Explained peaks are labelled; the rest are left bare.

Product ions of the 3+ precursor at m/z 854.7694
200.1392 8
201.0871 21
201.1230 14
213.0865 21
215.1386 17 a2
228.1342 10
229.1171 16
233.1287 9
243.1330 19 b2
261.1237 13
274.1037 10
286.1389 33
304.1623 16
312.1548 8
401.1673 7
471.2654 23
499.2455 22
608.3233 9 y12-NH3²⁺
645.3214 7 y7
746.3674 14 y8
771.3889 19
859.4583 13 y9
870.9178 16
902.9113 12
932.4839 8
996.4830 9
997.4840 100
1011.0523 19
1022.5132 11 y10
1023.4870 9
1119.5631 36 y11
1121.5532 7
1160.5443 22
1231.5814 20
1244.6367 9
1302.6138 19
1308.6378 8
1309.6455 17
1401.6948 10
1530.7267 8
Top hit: IELSSSQQTEINLPYITADASGPK
Chance of being right: 90%
Molecular formula: C111H180N28O41
Calculated monoisotopic mass: 2561.2861 Da
Mass error: +0.1 ppm
Matched intensity: 19%
Order not fixed by the main ion series: I1-E2, L3-L13, A18-K24
Further peaks fit a co-eluting peptide: AETGDWFNIEVAAYPEYHPQAR/3 at m/z 855.40, with 201.0871 (b2), 471.2654 (y4), 771.3889 (y6), 997.4840 (y8), 1160.5443 (y9), 1231.5814 (y10), 1302.6138 (y11), 1401.6948 (y12), 1530.7267 (y13)

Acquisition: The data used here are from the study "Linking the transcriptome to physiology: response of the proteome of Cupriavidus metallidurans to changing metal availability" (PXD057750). Species of origin: Cupriavidus metallidurans CH34. Ultrasonication, ultracentrifugation into soluble and membrane fractions, SP3 digestion with trypsin/Lys-C, C18 cleanup; 180 min nanoLC gradient, Orbitrap Exploris 480 with FAIMS, label-free. Recorded for this sample: medium: Tris-buffered mineral salt medium with sodium gluconate. Proteins were subjected to digestion with trypsin. Instrument: Orbitrap Exploris 480, HCD.